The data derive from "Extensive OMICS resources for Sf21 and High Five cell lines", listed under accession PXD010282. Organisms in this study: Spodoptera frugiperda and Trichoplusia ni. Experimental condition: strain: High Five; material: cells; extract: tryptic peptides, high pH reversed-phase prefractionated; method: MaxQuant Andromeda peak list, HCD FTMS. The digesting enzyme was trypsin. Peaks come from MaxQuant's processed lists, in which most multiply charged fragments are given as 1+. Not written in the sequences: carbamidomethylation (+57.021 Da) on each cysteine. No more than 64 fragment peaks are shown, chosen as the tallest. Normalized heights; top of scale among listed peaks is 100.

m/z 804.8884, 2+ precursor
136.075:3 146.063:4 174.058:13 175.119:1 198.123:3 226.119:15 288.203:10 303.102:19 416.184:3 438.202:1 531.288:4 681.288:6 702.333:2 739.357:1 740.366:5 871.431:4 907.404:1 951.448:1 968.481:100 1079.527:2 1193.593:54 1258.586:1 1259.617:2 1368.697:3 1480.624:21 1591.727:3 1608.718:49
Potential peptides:
1. (+42.01)-MELPQPPQDQDLR (confidence 99%)
Mods: acetylation on the N-terminus
Chemical formula: C68H109N19O24S
Calculated mass: 1607.7614 Da
Share of listed intensity explained: 72%
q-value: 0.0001
Interpreted peaks: {"y8": 968.481, "y10": 1193.593, "b2": 303.102, "internal PQ": 226.119, "b1": 174.058, "y2": 288.203, "internal PPQDQD": 681.288, "y4": 531.288, "y7": 871.431, "a1": 146.063, "b3": 416.184, "internal PQ-CO": 198.123, "y1": 175.119, "y8-NH3": 951.448}